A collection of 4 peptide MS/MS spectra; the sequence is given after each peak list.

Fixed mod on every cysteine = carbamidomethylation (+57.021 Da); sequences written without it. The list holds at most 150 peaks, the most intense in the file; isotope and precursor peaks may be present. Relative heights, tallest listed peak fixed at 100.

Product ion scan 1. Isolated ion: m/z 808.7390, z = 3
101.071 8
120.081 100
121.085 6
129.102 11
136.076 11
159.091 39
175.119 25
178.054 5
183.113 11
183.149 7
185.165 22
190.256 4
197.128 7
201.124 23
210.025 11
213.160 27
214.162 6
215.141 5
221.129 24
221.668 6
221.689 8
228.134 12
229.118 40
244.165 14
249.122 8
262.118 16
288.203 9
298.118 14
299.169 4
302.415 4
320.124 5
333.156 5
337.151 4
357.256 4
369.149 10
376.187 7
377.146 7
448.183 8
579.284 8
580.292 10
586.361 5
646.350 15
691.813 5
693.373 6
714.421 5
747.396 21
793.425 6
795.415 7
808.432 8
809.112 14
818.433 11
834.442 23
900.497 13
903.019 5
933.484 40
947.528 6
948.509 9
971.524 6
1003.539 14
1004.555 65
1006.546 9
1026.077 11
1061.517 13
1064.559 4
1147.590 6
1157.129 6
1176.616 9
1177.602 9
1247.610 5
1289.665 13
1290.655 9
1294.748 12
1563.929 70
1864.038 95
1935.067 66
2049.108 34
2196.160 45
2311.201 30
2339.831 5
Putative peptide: SSGHPVVGLITEWQDATGATEIR, probability 90%
Mods: none | Share of listed intensity explained: 14% | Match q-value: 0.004
Marked peaks:
175.119: y1
288.203: y2
646.350: y6
747.396: y7
818.433: y8
1061.517: y10
1247.610: y11
369.149: b4
834.442: b9
947.528: b10
101.071: imm. Q
159.091: imm. W

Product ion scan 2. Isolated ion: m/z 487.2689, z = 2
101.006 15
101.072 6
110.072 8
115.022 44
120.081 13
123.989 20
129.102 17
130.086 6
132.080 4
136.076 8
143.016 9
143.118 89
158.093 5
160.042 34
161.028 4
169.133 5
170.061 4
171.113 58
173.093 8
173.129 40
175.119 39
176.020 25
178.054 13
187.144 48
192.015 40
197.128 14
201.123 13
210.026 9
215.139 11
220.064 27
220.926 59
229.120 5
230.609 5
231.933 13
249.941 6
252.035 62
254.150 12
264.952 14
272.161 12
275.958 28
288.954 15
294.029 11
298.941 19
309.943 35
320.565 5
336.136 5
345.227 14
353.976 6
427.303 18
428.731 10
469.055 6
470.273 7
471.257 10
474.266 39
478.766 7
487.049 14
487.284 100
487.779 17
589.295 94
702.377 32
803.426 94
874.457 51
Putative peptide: VATLDEAVR, probability 99%
Mods: none | Share of listed intensity explained: 43% | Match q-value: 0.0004
Marked peaks:
175.119: y1
345.227: y3
474.266: y4
589.295: y5
702.377: y6
803.426: y7
874.457: y8
171.113: b2
272.161: b3
158.093: y1-NH3
229.120: y4-NH3^2
428.731: y8-H2O^2
254.150: b3-H2O
143.118: a2
173.093: AT internal
187.144: TL-CO internal
197.128: TL-H2O internal
215.139: TL internal

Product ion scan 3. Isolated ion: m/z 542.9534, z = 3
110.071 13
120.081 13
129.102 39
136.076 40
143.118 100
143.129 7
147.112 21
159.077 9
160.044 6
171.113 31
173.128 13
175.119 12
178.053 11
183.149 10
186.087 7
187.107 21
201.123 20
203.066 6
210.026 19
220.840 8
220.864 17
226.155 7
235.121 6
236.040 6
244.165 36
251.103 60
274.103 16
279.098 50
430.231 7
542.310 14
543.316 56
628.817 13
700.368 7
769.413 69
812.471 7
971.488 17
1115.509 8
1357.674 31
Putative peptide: GIVTGDLGVDREGNPK, probability 90%
Mods: none | Share of listed intensity explained: 38% | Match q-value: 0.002
Marked peaks:
147.112: y1
244.165: y2
700.368: y6
971.488: y9
628.817: y12^2
1357.674: y13
171.113: b2
129.102: y1-H2O
226.155: y2-H2O
143.118: a2
274.103: TGD internal

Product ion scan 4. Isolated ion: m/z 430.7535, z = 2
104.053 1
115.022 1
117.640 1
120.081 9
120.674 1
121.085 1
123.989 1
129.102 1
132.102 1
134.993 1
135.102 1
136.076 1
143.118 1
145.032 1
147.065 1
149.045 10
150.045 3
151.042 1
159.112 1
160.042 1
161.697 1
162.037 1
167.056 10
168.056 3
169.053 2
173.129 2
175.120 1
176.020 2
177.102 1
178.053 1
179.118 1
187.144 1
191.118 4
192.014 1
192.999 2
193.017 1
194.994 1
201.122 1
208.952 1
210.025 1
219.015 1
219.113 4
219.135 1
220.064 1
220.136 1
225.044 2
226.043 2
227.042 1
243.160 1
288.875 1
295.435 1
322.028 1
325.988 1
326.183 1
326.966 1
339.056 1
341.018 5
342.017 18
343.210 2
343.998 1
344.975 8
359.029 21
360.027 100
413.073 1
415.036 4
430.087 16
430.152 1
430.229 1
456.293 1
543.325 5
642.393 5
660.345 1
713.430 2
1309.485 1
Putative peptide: FAVSLPAR, probability 90%
Mods: none | Share of listed intensity explained: 13% | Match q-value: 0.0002
Marked peaks:
175.120: y1
343.210: y3
456.293: y4
543.325: y5
642.393: y6
713.430: y7
219.113: b2
326.183: y3-NH3
191.118: a2
120.081: imm. F
121.085: imm. F M+1

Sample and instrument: Protein cleavage by trypsin. The measurements were made on Orbitrap Fusion. These are deconvoluted peaks, so an ion of higher charge, the precursor included, can appear at its 1+ m/z.